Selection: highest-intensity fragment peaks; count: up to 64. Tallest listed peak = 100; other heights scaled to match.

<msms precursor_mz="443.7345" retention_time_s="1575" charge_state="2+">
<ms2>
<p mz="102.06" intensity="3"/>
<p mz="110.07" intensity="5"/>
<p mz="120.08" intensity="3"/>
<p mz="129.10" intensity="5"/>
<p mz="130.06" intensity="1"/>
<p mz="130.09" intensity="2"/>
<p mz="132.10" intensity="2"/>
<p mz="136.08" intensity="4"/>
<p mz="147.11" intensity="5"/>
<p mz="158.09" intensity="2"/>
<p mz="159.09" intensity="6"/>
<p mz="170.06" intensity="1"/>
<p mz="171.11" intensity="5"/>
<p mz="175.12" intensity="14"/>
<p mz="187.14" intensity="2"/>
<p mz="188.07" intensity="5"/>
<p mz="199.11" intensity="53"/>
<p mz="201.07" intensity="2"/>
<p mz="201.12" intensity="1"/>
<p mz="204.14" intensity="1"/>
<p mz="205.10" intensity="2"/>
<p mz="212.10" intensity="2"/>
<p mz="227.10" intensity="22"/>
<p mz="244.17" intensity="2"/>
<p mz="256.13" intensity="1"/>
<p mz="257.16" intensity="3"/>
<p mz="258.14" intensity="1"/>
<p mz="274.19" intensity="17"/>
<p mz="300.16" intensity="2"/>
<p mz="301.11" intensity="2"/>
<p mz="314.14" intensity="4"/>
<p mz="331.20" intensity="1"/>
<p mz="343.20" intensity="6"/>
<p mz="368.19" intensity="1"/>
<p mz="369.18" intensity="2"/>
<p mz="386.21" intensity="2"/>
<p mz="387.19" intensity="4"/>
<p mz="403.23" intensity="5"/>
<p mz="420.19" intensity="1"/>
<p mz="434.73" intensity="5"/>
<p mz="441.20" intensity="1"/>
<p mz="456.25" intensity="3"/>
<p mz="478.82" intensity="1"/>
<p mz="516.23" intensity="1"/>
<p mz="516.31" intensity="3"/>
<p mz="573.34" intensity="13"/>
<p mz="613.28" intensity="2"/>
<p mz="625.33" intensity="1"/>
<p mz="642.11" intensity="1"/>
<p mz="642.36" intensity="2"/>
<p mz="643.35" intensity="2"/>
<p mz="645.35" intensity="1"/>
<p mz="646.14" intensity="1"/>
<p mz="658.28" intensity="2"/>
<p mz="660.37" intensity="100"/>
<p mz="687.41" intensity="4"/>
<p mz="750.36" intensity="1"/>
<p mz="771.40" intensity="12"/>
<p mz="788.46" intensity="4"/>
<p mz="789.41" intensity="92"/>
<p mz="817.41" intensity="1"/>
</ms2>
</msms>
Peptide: PESGLEVR
Assignment confidence: 0.99
Elemental formula: C37H63N11O14
Calculated mass: 885.4556 Da
Cleavage: one end was not made by the enzyme
Residues the ladder does not order: none
Assigned peaks: 175.12 (y1), 274.19 (y2), 403.23 (y3), 516.31 (y4), 573.34 (y5), 660.37 (y6), 789.41 (y7), 227.10 (b2), 314.14 (b3), 613.28 (b6), 158.09 (y1-NH3), 257.16 (y2-NH3), 386.21 (y3-NH3), 642.36 (y6-H2O), 771.40 (y7-H2O), 199.11 (a2), 171.11 (internal-GL), 258.14 (internal-SGL), 300.16 (internal-GLE), 387.19 (internal-ESGL), 102.06 (imm(E))

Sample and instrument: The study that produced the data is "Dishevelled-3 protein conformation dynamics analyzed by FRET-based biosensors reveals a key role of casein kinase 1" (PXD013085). The origin of the sample is Homo sapiens. The study examines how casein kinase 1 epsilon (CK1ε) controls the conformation of Dishevelled-3 (DVL3) in the Wnt pathway. For mass spectrometry, FLAG-DVL3 was overexpressed in HEK293 cells with or without the studied kinase, immunoprecipitated and gel-separated, and the DVL3 band was analysed for protein identification and phosphosites. Sample conditions: strain: HEK293; material: immunoprecipitated FLAG-DVL3 gel band from cells; genotype: FLAG-DVL3 overexpression; extract: in-gel trypsin/chymotrypsin digest, unenriched; method: nanoLC-MS/MS DDA HCD, 65 min gradient. The proteins had been digested by trypsin. Precursor fragmentation: HCD.